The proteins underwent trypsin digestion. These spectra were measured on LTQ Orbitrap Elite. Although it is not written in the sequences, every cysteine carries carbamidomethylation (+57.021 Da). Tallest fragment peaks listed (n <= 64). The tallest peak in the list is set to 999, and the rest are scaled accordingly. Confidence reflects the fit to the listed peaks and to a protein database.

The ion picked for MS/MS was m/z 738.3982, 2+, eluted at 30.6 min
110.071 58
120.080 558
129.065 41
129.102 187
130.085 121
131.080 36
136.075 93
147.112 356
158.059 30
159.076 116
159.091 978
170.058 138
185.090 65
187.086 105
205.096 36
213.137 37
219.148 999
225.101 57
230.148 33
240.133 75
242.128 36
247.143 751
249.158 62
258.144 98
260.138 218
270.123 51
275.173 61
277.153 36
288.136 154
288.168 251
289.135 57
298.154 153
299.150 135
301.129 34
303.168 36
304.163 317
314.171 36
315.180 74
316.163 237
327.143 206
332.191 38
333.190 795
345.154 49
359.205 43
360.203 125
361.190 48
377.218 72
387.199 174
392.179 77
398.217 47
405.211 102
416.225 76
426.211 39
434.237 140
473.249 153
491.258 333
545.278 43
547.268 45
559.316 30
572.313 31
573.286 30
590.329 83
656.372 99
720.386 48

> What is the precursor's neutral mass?
The value is 1474.782 Da, the product of (m/z − 1.00728) and 2.

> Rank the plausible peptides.
LYDVVVMPGGLGGAK (very high)

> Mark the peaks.
129.102 [y1-18], 130.085 [y1-17], 136.075 [Imm-Y], 147.112 [y1], 249.158 [a2], 258.144 [y3-17], 275.173 [y3], 277.153 [b2], 332.191 [y4], 392.179 [b3], 559.316 [y7], 572.313 [b5-18], 656.372 [y8]